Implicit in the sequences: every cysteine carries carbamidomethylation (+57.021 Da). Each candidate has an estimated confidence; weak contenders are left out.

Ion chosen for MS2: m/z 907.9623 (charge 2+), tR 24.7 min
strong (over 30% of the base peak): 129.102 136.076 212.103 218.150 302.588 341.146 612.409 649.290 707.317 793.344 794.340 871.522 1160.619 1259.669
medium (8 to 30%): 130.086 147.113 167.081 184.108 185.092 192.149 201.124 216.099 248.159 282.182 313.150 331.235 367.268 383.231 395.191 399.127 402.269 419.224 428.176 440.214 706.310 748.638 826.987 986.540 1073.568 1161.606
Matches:
#1 GASPNEVSSDGTTPLAIAK (99%)
Modified residues: none
Error: +2.4 ppm
Intensity explained: 56%
Bonds covered: 12 of 18
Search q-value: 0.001
Precursor neutral mass: 1813.910 Da
Assignments: [(129.10, "y1-H2O"), (130.09, "y1-NH3"), (147.11, "y1"), (201.12, "y2-NH3"), (216.10, "b3"), (218.15, "y2"), (282.18, "internal PLA"), (313.15, "b4"), (331.24, "y3"), (341.15, "internal PNE"), (383.23, "internal TPLA"), (402.27, "y4"), (428.18, "internal SPNE"), (440.21, "internal PNEV"), (612.41, "y6"), (871.52, "y9"), (986.54, "y10"), (1073.57, "y11"), (1160.62, "y12"), (1259.67, "y13")]

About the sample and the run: Enzyme used for proteolysis: trypsin. Instrument: Q Exactive HF (fragmentation by HCD).